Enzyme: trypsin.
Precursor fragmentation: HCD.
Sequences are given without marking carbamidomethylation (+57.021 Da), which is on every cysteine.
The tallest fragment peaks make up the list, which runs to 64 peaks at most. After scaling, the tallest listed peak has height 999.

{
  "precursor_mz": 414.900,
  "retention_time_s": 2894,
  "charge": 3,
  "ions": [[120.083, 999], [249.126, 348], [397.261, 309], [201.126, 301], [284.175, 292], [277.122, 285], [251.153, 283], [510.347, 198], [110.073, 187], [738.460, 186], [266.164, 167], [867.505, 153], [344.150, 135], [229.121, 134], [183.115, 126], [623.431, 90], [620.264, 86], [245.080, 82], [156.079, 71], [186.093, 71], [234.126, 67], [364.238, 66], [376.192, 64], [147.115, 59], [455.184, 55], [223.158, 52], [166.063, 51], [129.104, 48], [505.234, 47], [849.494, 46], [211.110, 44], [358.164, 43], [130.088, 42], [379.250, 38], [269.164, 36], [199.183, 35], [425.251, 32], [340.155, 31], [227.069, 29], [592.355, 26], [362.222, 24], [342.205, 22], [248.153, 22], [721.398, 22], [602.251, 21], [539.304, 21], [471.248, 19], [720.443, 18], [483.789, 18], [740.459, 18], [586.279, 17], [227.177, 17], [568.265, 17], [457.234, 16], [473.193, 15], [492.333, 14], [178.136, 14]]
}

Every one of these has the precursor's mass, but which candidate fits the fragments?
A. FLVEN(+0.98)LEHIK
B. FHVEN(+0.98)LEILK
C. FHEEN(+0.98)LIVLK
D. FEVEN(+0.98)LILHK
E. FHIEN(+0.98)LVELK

D, peptide FEVEN(+0.98)LILHK.

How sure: very high
Assigned peaks: imm H at 110.073; imm F at 120.083; y1-H2O at 129.104; y1-NH3 at 130.088; y1 at 147.115; internal LI-CO at 199.183; internal EV-CO at 201.126; internal EV-H2O at 211.110; internal LH-CO at 223.158; internal EN(+0.98)-H2O at 227.069; internal LI at 227.177; internal EV at 229.121; internal EN(+0.98) at 245.080; a2 at 249.126; internal LH at 251.153; y2-H2O at 266.164; b2 at 277.122; y2 at 284.175; internal EVE-H2O at 340.155; internal N(+0.98)LI at 342.205; internal VEN(+0.98) at 344.150; internal EVE at 358.164; internal ILH at 364.238; b3 at 376.192; y3-H2O at 379.250; y3 at 397.261; y7-H2O++ at 425.251; internal VEN(+0.98)L at 457.234; internal EN(+0.98)LI at 471.248; internal EVEN(+0.98) at 473.193; y8++ at 483.789; y4-H2O at 492.333; b4 at 505.234; y4 at 510.347; y9-H2O++ at 539.304; b5-H2O at 602.251; b5 at 620.264; y5 at 623.431; y6 at 738.460; y7-H2O at 849.494; y7 at 867.505